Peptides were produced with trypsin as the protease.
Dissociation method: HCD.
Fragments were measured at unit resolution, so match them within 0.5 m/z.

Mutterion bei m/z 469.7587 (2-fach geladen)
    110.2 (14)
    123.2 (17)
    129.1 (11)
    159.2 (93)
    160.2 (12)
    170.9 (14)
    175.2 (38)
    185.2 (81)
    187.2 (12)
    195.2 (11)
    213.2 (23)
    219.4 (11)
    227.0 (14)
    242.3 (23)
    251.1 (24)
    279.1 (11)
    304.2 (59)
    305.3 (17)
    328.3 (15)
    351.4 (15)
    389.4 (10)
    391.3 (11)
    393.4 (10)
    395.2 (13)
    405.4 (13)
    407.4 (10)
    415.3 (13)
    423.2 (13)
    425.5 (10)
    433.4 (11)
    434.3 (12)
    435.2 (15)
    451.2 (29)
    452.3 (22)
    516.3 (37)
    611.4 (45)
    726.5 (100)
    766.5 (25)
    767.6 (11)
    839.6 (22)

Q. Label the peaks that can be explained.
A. {"y1": 175.2, "y3": 393.4, "y5": 611.4, "y6": 726.5, "y7": 839.6, "b2": 213.2, "b3": 328.3, "y2-18": 304.2, "b2-18": 195.2, "a2": 185.2}

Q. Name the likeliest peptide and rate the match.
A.
  VIDFAAFR (very strong, 98%)